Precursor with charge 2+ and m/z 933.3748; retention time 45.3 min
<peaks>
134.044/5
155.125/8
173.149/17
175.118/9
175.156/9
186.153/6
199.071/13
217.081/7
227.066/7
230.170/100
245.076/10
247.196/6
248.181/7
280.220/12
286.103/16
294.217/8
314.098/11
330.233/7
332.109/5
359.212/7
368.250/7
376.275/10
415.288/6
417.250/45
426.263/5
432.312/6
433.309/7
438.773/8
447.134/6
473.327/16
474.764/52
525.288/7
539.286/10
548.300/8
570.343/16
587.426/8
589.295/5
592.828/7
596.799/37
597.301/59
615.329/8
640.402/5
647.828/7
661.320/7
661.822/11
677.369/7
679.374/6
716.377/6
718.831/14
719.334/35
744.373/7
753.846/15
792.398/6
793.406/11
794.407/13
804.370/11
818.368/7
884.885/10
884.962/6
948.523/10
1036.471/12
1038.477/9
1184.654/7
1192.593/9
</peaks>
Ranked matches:
* [TMT6plex]-K[TMT6plex]MDDEDEDS[Phospho]ED	90%
Mods: a TMT 6/10/11-plex tag on the N-terminus, a TMT 6/10/11-plex tag on K1 and phosphorylation on S9 | Calculated monoisotopic mass: 1864.7327 Da | Precursor error: +1.2 ppm | Cleavages seen: 7 of 10 | Neutral mass: 1864.735 Da | Termini: one end was not made by the enzyme
Identified fragments:
134.044,y1
587.426,b1
948.523,b4
539.286,b5++
1192.593,b6
596.799,b6++
661.320,b7++
718.831,b8++
245.076,y2-H2O
332.109,y3-H3PO4
447.134,y4-H3PO4
230.170,intact tag

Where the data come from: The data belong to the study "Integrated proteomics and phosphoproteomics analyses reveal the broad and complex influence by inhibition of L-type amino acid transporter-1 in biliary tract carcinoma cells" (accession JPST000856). Organism(s): Homo sapiens. Conditions of this sample: strain: HuCCT1; material: biliary tract cancer cells; extract: IMAC phosphopeptide enrichment. The digesting enzyme was trypsin. MS instrument: Q Exactive.